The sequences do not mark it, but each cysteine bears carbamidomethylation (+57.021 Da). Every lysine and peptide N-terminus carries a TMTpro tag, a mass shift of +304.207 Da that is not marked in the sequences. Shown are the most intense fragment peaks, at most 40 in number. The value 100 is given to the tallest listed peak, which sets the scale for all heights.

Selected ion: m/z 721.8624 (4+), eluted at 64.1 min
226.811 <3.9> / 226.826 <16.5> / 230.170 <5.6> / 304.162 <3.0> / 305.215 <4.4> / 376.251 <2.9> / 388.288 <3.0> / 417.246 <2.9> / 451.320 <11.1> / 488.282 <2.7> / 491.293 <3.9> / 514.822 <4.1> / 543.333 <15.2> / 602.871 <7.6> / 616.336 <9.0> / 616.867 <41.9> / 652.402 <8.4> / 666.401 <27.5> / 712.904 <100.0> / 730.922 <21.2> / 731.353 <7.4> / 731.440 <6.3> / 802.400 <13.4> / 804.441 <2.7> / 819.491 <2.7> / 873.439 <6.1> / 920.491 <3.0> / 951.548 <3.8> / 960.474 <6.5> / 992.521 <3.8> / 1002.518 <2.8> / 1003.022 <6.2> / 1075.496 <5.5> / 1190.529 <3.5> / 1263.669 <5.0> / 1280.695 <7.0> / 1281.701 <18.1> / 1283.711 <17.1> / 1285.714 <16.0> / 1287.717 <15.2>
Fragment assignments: 304.162 y(2)+ +ER; 417.246 y(3)+ +I; 488.282 y(4)+ +A; 616.336 y(5)+ +Q; 802.400 y(7)+ +AD; 873.439 y(8)+ +A; 960.474 y(9)+ +S; 1075.496 y(10)+ +D; 1190.529 y(11)+ +D; 514.822 b(4)++; 543.333 b(5)++ +G; 616.867 b(6)++ +F; 666.401 b(7)++ +V; 730.922 b(8)++ +E; 804.441 b(9)++ +M[Oxidation]; 305.215 cleaved tag
Proposed sequence: SKGFGFVEM[Oxidation]SDDSAADQAIER - very strong, 99%
Mods: oxidation on M9
Theoretical neutral mass: 2883.4206 Da
Explained intensity: 38%
Bond coverage: 15 of 20
Source protein: RNA-binding protein (rbp, Q6MQW4)
Position in protein: 43-63
Organism: Bdellovibrio bacteriovorus
Order taken from the database: S1-F4, A15-D16, E20-R21

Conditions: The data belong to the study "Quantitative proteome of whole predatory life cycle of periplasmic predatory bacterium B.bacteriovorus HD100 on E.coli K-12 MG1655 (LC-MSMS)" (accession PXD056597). Taxonomy: Bdellovibrio bacteriovorus HD100. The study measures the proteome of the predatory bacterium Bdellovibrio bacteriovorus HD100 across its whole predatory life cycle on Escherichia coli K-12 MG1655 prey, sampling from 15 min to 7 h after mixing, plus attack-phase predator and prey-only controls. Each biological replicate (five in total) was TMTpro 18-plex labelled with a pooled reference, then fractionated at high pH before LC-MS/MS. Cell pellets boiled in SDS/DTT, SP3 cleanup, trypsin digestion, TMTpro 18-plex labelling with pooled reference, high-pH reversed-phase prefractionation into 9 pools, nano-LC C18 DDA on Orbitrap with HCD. Recorded for this sample: strain: HD100 and K-12 MG1655; material: cell pellet; genotype: wild type; medium: Ca/HEPES buffer. The proteins had been digested by trypsin. Mass spectrometer used: Orbitrap Fusion Lumos.